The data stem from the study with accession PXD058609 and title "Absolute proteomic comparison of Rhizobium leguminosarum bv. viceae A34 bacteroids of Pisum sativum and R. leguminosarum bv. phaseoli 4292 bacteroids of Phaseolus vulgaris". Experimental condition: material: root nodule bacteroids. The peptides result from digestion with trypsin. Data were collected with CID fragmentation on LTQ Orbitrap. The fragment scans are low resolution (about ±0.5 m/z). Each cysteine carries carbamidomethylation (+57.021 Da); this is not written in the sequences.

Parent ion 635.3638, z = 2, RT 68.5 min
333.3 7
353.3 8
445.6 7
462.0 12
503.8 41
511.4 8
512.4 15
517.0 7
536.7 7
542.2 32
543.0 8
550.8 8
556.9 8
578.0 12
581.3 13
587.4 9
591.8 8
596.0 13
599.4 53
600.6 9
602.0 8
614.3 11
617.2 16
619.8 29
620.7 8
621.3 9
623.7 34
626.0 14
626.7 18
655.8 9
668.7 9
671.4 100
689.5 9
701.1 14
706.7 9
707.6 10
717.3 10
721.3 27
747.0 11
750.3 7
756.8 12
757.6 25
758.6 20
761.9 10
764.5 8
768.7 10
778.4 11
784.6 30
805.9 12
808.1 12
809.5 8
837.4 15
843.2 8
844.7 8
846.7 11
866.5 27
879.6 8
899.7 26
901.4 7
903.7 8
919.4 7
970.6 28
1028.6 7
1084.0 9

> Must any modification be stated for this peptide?
Modifications to report: none.

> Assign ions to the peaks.
y3 at 333.3 | y7 at 671.4 | y8 at 784.6 | y9 at 899.7 | y10 at 970.6 | y11^2 at 542.2 | b6 at 599.4 | b4-18 at 353.3 | b6-18 at 581.3 | prec-18^2 at 626.7

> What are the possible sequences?
SVLADLPAAVASR, 0.99